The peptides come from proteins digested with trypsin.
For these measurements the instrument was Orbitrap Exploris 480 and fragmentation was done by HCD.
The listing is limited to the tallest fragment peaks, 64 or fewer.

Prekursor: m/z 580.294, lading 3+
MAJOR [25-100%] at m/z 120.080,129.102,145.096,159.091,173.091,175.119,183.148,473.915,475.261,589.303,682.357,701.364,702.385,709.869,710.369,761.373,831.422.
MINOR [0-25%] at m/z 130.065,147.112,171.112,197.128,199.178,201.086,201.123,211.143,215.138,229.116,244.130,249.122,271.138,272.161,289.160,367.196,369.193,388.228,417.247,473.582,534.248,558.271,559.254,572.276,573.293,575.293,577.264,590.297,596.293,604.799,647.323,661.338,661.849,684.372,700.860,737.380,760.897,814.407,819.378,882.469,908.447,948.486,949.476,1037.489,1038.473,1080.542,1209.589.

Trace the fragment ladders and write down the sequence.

Neutral mass 1737.860 Da (precursor m/z 580.294, 3+).

Take water plus a proton (19.018) as the start and read the y series from the C-terminus:
y1 175.119: +156.101 = R
y2 289.160: +114.041 = N
y3 388.228: +99.068 = V
y4 475.261: +87.033 = S
y5 589.303: +114.042 = N
y6 702.385: +113.082 = L/I
y7 831.422: +129.037 = E
Delta mass, final y ion to intact peptide (MH+): 907.45 = unidentified residues

Start at 1.007 (a proton) and follow the b series from the N-terminus:
b ion 575.293: +574.286 = unidentified residues
b ion 761.373: +186.080 = W
b ion 908.447: +147.074 = F
b ion 1037.489: +129.042 = E

Sequence with mass gaps: {574.286}WFELNSVNR. L stands for leucine or isoleucine, which have the same mass.

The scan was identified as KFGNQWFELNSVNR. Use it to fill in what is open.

KFGNQ accounts for the 574.286 gap (calc. 574.286).
Its calculated mass is 1737.859 Da, and the precursor gives 1737.860.

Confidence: 99%
Fragment matches:
imm(F)	120.08
imm(W)	159.09
y1	175.12
y2	289.16
y3	388.23
y4	475.26
b5-NH3	558.27
y5-NH3	572.28
b5	575.29
y5	589.30
y6-H2O	684.37
y6	702.39
b6	761.37
y7-NH3	814.41
y7	831.42
b7	908.45
b8	1037.49